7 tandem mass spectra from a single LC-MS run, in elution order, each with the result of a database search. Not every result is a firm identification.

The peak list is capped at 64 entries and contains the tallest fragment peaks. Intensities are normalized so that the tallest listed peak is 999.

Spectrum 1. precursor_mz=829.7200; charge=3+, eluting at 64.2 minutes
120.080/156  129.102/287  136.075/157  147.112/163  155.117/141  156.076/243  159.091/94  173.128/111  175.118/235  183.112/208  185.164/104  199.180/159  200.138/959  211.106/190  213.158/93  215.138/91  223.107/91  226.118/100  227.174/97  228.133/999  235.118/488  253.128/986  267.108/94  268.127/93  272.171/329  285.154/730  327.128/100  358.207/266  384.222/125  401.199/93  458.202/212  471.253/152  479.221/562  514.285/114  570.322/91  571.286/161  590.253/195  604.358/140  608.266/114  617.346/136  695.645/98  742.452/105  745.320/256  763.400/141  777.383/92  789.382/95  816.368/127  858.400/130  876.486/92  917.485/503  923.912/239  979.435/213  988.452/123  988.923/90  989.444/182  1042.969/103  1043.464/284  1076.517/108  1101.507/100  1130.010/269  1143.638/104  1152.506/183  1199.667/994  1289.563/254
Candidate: NLGVQQSQGWVHYMIHEPEPH as its M+1 isotope, very likely, 85%; alternatively NLGVQQ(+0.98)SQGWVHYMIHEPEPH, long shot, 5%
Explained intensity: 57% | From protein: Cyclin-dependent kinases regulatory subunit 1 (CKS1B, P61024) | Neutral mass: 2486.138 Da (M+1 peak) | Order not shown by the fragments: N1-L2, S7-Q8, G9-V11, P18-E19
Fragment annotation (best match):
mz,ion
136.075,imm Y
156.076,y1
159.091,imm W
200.138,a2
211.106,b2-NH3
228.133,b2
235.118,y2-H2O
253.128,y2
267.108,internal HE
268.127,b3-NH3
285.154,b3
384.222,b4
479.221,y4
590.253,y5-H2O
608.266,y5
745.320,y6
816.368,y13++
858.400,y7
923.912,y15++
979.435,y16-NH3++
989.444,y8
1042.969,y17-H2O++
1043.464,y17-NH3++
1101.507,y18++
1130.010,y19++
1152.506,y9
1289.563,y10

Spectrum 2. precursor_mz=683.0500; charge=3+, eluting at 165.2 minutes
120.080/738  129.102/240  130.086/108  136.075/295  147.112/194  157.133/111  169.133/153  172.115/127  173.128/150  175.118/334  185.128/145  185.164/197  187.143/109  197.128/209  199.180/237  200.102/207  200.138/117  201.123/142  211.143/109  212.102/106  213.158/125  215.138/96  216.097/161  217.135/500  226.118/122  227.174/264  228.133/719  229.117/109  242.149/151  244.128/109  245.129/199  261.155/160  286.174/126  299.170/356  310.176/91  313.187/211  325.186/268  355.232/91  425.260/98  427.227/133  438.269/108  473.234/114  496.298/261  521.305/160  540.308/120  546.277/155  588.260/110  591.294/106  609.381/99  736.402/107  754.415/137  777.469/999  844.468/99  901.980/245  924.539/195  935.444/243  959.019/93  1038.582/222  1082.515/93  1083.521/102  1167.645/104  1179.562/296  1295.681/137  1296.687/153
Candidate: (+43.01)-ALAQLLVEQNFPAIAIHR, near certain, 99%
Explained intensity: 41% | Neutral mass: 2046.128 Da | Order not shown by the fragments: A1-L2, L6-V7, E8-Q9, P12-A13, I16-H17
Fragment annotation:
mz,ion
120.080,imm F
175.118,y1
200.138,a2
228.133,b2
299.170,b3
313.187,internal LAQ
355.232,internal QLL
425.260,y3
427.227,b4
496.298,y4
540.308,b5
609.381,y5
754.415,y13++
777.469,y7
924.539,y8
1038.582,y9
1295.681,y11
1296.687,y11 M+1
Another precursor seems to contribute: TNPLNITLPFSFIDYYK, charge 3, m/z 682.69; its peaks: y1 147.112, b2 216.097, y2 310.176, y4 588.260, y7 935.444, y8 1082.515, y9 1179.562

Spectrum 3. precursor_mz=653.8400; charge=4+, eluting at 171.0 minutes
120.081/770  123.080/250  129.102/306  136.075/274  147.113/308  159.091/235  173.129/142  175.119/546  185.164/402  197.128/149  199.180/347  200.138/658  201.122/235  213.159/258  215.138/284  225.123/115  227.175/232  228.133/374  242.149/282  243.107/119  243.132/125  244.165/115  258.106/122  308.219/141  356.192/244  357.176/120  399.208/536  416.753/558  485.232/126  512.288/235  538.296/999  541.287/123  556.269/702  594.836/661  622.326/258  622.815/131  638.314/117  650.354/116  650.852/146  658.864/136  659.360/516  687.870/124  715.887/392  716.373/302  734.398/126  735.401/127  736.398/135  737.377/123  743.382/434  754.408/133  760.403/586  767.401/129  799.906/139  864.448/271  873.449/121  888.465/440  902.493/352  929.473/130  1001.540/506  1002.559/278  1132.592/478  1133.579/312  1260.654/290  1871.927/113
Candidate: NLEQAVVLEQ(+0.98)NLQMLQTFISHR, long shot, 30%; alternatively NLEQAVVLEQN(+0.98)LQMLQTFISHR, long shot, 25%; alternatively NLEQAVVLEQNLQMLQTFISHR as its M+1 isotope, long shot, 25%; alternatively NLEQAVVLEQNLQ(+0.98)MLQTFISHR, long shot, 15%
From protein: E3 ubiquitin-protein ligase UBR5 (UBR5, O95071) | Neutral mass: 2611.331 Da
Fragment annotation (best match):
mz,ion
120.081,imm F
173.129,internal IS-CO
175.119,y1
185.164,internal VL-CO
200.138,a2
201.122,internal IS
213.159,internal VL
215.138,internal LE-CO
225.123,internal LE-H2O
228.133,b2
242.149,internal LQ
243.132,internal LE
258.106,internal EQ
356.192,internal NLQ
357.176,b3
399.208,y3
485.232,b4
512.288,y4
556.269,b5
622.326,y10-NH3++
638.314,b6-NH3
659.360,y5
736.398,b7-H2O
737.377,b7-NH3
743.382,y6-NH3
754.408,b7
760.403,y6
799.906,y13-H2O++
888.465,y7
1001.540,y8
1132.592,y9
1260.654,y10

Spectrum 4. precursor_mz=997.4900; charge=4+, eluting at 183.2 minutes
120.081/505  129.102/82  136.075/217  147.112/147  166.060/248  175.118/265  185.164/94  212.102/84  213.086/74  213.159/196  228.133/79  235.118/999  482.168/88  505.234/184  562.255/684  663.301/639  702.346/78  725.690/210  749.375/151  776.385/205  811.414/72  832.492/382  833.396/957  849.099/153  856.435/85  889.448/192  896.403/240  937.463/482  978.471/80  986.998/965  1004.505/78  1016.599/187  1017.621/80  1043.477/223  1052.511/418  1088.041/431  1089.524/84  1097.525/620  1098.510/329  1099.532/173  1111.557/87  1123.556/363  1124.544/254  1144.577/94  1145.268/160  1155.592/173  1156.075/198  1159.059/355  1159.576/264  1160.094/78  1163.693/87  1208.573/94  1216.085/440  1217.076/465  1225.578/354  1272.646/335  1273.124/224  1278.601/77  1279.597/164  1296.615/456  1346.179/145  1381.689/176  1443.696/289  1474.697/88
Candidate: PHPLTFDVNNPLHLDYVMAAANLFAQTYGLTGSQDR, near certain, 99%
Explained intensity: 69% | From protein: Ubiquitin-like modifier-activating enzyme 1 (UBA1, P22314) | Neutral mass: 3985.931 Da | Order not shown by the fragments: P1-H2, P3-Y16, T27-Y28, S33-D35
Fragment annotation:
mz,ion
120.081,imm F
136.075,imm Y
175.118,y1
212.102,internal NP
228.133,internal NL
235.118,b2
505.234,y4
562.255,y5
663.301,y6
725.690,b19+++
749.375,b20+++
776.385,y7
833.396,y8
889.448,b8-H2O
937.463,b16++
978.471,y9-H2O
986.998,b17++
1052.511,b18++
1088.041,b19++
1097.525,y10
1123.556,b20++
1159.059,b21++
1208.573,y11-NH3
1216.085,b22++
1225.578,y11
1272.646,b23++
1278.601,y12-H2O
1279.597,y12-NH3
1296.615,y12
1346.179,b24++
1381.689,b25++
1443.696,y13
1474.697,y27-H2O++

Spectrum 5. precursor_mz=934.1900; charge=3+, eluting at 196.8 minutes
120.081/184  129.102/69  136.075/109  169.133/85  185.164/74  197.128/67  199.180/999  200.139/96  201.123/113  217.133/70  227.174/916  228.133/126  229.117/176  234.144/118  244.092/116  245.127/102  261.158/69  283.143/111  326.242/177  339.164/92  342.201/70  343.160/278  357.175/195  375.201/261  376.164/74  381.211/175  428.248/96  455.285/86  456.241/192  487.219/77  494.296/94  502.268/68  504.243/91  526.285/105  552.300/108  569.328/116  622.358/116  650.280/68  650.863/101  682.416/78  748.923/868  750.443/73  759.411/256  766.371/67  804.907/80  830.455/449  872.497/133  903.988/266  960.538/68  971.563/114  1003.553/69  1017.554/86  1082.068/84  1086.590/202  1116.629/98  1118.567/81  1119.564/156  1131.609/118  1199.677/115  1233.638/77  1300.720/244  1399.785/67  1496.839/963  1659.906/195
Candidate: (+43.01)-LRIIVENLFYPVTLDVLHQIFSK, near certain, 99%
Explained intensity: 85% | From protein: Polypyrimidine tract-binding protein 1 (PTBP1, P26599) | Neutral mass: 2799.548 Da | Order not shown by the fragments: L1-I4, S22-K23
Fragment annotation:
mz,ion
120.081,imm F
129.102,a1
136.075,imm Y
169.133,internal PV-CO
197.128,internal PV
199.180,internal II-CO
200.139,internal NL-CO
201.123,internal VT
227.174,internal II
228.133,internal NL
229.117,internal VE
234.144,y2
244.092,internal EN
261.158,internal LF
326.242,internal IIV
339.164,internal ENL-H2O
342.201,internal IVE
343.160,internal VEN
357.175,internal ENL
375.201,internal NLF
381.211,y3
455.285,internal IIVE
456.241,internal IVEN
494.296,y4
504.243,internal ENLF
526.285,internal PVTLD
622.358,y5
650.863,y11++
748.923,y13++
750.443,b6-NH3
759.411,y6
830.455,y14++
872.497,y7
903.988,y15++
960.538,y16++
971.563,y8
1017.554,y17++
1082.068,y18++
1086.590,y9
1131.609,y19++
1199.677,y10
1300.720,y11
1399.785,y12
1496.839,y13
1659.906,y14

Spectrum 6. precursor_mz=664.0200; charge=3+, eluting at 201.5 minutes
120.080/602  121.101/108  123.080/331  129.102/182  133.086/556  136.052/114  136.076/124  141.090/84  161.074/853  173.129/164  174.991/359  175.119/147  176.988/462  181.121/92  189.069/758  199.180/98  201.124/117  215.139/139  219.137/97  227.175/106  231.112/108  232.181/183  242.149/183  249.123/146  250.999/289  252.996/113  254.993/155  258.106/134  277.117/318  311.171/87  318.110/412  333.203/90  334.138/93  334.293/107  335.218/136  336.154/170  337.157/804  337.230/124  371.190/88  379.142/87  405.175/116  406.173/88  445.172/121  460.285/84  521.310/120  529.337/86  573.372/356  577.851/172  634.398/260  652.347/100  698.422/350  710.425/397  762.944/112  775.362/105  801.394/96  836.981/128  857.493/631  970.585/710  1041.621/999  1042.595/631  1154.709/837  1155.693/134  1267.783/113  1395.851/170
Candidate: GMEFEGAIIALFHLLATR as its M+1 isotope, very likely, 90%
Explained intensity: 58% | Neutral mass: 1989.038 Da (M+1 peak) | Order not shown by the fragments: G1-M2, G6-A7, L15-T17
Fragment annotation:
mz,ion
120.080,imm F
161.074,a2
175.119,y1
189.069,b2
199.180,internal II-CO
227.175,internal II
242.149,internal GAI
249.123,internal EF-CO
258.106,internal EGA
277.117,internal EF
318.110,b3
334.138,internal FEG
371.190,internal EGAI
405.175,internal FEGA
460.285,y4
521.310,y9++
573.372,y5
577.851,y10++
634.398,y11++
698.422,y13++
710.425,y6
762.944,y14++
857.493,y7
970.585,y8
1041.621,y9
1154.709,y10
1267.783,y11
1395.851,y13

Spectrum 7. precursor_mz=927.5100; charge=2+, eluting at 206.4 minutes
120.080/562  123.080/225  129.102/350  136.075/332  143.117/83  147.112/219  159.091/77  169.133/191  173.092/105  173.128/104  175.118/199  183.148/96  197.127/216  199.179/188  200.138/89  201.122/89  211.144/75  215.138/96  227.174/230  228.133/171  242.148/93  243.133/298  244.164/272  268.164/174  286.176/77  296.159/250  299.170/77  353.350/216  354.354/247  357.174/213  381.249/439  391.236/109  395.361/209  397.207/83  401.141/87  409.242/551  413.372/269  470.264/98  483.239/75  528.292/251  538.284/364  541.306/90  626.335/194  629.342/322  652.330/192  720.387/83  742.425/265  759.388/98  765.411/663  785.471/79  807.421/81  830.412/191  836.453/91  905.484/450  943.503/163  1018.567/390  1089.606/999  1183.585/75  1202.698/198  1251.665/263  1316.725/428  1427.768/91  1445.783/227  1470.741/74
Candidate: (-17.03)-QALLENIALYLTHMLK, near certain, 99%
Explained intensity: 65% | From protein: Cysteine--tRNA ligase, cytoplasmic (CARS1, P49589) | Neutral mass: 1853.005 Da | Order not shown by the fragments: Q1-L3, M14-L15
Fragment annotation:
mz,ion
129.102,y1-H2O
136.075,imm Y
147.112,y1
197.127,internal LT-H2O
199.179,internal LL-CO
200.138,internal NI-CO
215.138,internal LT
227.174,internal LL
228.133,internal NI
243.133,internal LE
268.164,a3
296.159,b3
299.170,internal NIA
357.174,internal LEN
381.249,a4
391.236,y3
409.242,b4
483.239,internal LTHM
528.292,y4
538.284,b5
629.342,y5
652.330,b6
742.425,y6
765.411,b7
836.453,b8
905.484,y7
1018.567,y8
1089.606,y9
1202.698,y10
1316.725,y11
1427.768,y12-H2O
1445.783,y12

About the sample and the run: Sample species: Homo sapiens. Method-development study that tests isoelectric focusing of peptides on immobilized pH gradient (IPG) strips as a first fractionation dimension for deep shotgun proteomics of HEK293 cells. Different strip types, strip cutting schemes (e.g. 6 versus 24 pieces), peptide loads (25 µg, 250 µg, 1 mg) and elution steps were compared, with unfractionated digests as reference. Sample details: run type: fraction series; strain: HEK293; material: cells; dose: 1 mg peptide; fraction: 03. The fragmentation method was HCD.